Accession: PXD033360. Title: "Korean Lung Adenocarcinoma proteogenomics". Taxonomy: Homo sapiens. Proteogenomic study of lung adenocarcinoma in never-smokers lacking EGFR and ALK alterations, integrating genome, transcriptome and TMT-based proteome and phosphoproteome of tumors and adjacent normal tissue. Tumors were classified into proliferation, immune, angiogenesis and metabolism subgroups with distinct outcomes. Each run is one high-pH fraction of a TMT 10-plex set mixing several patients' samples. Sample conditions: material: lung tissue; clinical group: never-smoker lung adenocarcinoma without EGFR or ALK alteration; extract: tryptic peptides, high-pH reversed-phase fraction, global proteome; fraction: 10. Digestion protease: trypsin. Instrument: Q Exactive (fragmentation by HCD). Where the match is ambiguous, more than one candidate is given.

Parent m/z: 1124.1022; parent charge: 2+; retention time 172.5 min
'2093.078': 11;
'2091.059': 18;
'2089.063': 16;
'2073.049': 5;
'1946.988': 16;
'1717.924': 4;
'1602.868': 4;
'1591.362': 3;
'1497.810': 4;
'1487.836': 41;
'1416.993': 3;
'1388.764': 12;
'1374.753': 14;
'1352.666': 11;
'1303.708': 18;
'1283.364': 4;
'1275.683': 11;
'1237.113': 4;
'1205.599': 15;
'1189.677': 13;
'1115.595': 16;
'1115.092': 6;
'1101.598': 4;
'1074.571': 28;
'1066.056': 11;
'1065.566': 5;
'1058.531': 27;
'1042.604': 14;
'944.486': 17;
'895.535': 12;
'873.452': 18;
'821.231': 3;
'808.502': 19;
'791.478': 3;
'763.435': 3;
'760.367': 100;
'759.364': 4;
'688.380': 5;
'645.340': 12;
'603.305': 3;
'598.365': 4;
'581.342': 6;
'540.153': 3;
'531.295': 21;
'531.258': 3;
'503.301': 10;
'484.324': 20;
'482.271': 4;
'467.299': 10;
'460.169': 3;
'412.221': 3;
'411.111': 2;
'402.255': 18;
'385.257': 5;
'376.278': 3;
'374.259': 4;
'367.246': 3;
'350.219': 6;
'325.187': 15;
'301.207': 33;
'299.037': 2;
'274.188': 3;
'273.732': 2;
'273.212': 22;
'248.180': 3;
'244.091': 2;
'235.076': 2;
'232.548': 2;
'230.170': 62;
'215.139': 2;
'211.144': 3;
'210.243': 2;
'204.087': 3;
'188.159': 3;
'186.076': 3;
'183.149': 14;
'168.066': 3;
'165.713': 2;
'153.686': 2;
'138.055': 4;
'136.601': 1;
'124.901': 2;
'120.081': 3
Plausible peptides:
  (tmt)-ATENDIANFFSPLNPIRV: 99%
Modifications: a TMT 6/10/11-plex tag on the N-terminus
Theoretical neutral mass: 2246.1898 Da
Mass error: +0.0 ppm
Backbone bonds with an ion: 15 of 17
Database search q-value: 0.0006
Taxon: Homo sapiens
Cleavage: one end was not made by the enzyme
Order not shown by the fragments: P12-L13, P15-I16
Interpreted peaks:
274.19 y2
484.32 y4
598.37 y5
808.50 y7
895.54 y8
1042.60 y9
1189.68 y10
1303.71 y11
1374.75 y12
1487.84 y13
1602.87 y14
1946.99 y17
301.21 b1
402.26 b2
531.30 b3
645.34 b4
760.37 b5
873.45 b6
944.49 b7
1058.53 b8
1205.60 b9
1352.67 b10
1065.57 b17++
467.30 y4-NH3
581.34 y5-NH3
791.48 y7-NH3
273.21 a1
374.26 a2
503.30 a3
1115.09 p-H2O++
1115.60 p-NH3++
183.15 internal PL-CO
211.14 internal PL
244.09 internal EN
325.19 internal PLN
367.25 internal PIR
412.22 internal SPLN
460.17 internal TEND
120.08 immonium F
230.17 whole tag